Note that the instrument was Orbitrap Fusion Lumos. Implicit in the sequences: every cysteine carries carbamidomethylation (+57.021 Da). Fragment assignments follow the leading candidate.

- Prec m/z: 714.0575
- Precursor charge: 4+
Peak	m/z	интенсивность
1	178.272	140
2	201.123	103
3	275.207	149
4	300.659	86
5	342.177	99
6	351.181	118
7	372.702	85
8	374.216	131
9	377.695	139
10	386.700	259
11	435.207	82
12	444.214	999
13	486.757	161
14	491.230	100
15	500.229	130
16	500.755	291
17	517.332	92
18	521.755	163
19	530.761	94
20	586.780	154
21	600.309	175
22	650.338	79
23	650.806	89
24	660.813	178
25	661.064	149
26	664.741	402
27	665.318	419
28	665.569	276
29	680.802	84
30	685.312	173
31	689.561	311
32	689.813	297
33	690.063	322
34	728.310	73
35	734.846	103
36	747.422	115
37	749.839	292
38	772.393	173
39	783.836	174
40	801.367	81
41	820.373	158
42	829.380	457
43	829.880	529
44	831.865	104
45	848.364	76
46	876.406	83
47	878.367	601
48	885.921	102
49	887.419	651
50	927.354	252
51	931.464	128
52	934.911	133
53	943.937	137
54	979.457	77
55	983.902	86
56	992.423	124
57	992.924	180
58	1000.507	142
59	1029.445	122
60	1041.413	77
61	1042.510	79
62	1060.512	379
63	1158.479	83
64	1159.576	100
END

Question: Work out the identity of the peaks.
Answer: 275.207 y2, 517.332 y4, 747.422 y6, 374.216 y6++, 1029.445 y8, 1158.479 y9, 927.354 y15++, 983.902 y16++, 1041.413 y17++, 600.309 b5, 300.659 b5++, 351.181 b6++, 772.393 b7, 386.700 b7++, 887.419 b8, 444.214 b8++, 1000.507 b9, 500.755 b9++, 586.780 b11++, 650.806 b12++, 848.364 b15++, 931.464 y8-H3PO4, 1060.512 y9-H3PO4, 530.761 y9-H3PO4++, 1159.576 y10-H3PO4, 728.310 y12-H3PO4++, 878.367 y15-H3PO4++, 934.911 y16-H3PO4++, 992.423 y17-H3PO4++, 342.177 b6-H2O++, 377.695 b7-H2O++, 435.207 b8-H2O++, 685.312 b13-H3PO4++, 749.839 b14-H3PO4++, 689.561 precursor-H3PO4++++, 689.813 precursor-H3PO4++++ isotope, 690.063 precursor-H3PO4++++ 2nd isotope, 992.924 y17-H3PO4++ isotope

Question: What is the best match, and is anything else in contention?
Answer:
1. KRDAETADIGDQS[Phospho]EVES[Phospho]DTEELKK, 0.98

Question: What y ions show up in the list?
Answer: y2, y4, y6, y8, y9, y15, y16 and y17.

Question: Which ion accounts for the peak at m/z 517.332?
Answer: m/z 517.332: y4, the last 4 residues (ELKK), charge 1+.